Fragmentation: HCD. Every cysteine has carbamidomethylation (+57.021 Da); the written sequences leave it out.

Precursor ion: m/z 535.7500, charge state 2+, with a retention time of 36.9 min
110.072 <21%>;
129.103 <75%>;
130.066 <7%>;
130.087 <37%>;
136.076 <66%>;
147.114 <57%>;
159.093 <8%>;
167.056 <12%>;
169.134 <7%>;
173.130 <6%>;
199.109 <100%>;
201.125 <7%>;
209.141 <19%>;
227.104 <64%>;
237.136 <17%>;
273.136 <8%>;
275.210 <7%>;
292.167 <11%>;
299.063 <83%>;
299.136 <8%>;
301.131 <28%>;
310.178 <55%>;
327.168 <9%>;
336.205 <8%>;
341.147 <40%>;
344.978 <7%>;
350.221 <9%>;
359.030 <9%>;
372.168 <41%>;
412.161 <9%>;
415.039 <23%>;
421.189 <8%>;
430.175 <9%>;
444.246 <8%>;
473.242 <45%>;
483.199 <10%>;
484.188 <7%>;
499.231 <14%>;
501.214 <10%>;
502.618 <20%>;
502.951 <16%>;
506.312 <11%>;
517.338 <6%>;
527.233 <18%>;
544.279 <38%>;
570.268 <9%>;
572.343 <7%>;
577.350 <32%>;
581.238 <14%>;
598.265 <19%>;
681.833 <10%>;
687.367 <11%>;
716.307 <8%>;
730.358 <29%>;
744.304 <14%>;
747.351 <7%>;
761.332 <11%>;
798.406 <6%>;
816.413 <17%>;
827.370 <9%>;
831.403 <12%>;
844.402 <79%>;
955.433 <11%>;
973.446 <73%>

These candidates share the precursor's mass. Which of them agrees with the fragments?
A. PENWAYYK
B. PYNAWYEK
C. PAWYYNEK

Selected: A, PENWAYYK. b and y ion matches: 12 for A, 2 for B and 2 for C.

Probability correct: 90%
Fragment ions: 147.114 is y1 +K; 310.178 is y2 +Y; 473.242 is y3 +Y; 544.279 is y4 +A; 730.358 is y5 +W; 844.402 is y6 +N; 973.446 is y7 +E; 227.104 is b2 +PE; 341.147 is b3 +N; 527.233 is b4 +W; 598.265 is b5 +A; 761.332 is b6 +Y; 129.103 is y1-18; 130.087 is y1-17; 292.167 is y2-18; 827.370 is y6-17; 955.433 is y7-18; 581.238 is b5-17; 744.304 is b6-17; 199.109 is a2; 499.231 is a4; 570.268 is a5; 273.136 is NW-28 internal; 301.131 is NW internal; 372.168 is NWA internal; 412.161 is ENW-18 internal; 421.189 is WAY internal; 430.175 is ENW internal; 501.214 is ENWA internal; 136.076 is immonium Y; 159.093 is immonium W